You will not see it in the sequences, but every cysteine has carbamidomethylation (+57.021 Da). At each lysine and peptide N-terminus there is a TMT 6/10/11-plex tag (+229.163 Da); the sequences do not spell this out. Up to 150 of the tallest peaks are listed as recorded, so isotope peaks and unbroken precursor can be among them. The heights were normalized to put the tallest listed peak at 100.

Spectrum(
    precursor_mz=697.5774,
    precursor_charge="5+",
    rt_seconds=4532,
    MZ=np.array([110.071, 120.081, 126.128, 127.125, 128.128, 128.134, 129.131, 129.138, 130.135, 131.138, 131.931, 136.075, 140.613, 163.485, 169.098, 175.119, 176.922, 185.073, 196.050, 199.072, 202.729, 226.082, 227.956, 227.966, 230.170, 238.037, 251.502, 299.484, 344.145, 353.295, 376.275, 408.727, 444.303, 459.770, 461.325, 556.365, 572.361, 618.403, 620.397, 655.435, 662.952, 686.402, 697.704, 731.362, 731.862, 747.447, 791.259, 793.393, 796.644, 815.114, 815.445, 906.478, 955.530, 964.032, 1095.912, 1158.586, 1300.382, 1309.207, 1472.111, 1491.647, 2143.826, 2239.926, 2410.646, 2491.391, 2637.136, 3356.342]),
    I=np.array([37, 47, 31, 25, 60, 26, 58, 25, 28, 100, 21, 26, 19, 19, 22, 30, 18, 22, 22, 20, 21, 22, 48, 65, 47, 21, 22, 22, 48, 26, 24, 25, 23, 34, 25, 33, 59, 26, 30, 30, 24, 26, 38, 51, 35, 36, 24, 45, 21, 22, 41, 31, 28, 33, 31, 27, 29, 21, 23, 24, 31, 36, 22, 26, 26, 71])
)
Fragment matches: 376.28 y1, 618.40 y3, 747.45 y4, 964.03 y13²⁺, 444.30 b2, 572.36 b3, 686.40 b4, 815.45 b5, 1158.59 b8, 955.53 y13-NH3²⁺, 344.15 LDD internal, 110.07 immonium H, 230.17 tag ion, 126.13 tag reporter, 127.13 tag reporter, 128.13 tag reporter, 128.13 tag reporter, 129.13 tag reporter, 129.14 tag reporter, 130.14 tag reporter, 131.14 tag reporter
What it could be:
#1 TLQNELDDLANTQGTADKNVHELEK | probable, 90%
Modifications: only the fixed ones; Molecular formula: C140[13C]12H250N37[15N]3O52; Monoisotopic mass: 3482.8461 Da; Error: +1.3 ppm; Protein match: Myosin heavy chain, non-muscle (zip, Q99323); Observed mass: 3482.851 Da; Order not fixed by the main ion series: T1-L2, L6-D8, L9-T12, Q13-H21, L23-E24

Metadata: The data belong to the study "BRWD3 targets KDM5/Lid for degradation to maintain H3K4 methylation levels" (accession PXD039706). The analysed material came from Drosophila melanogaster. Digestion: trypsin. Fragmentation was carried out by HCD, with Orbitrap Fusion as the instrument.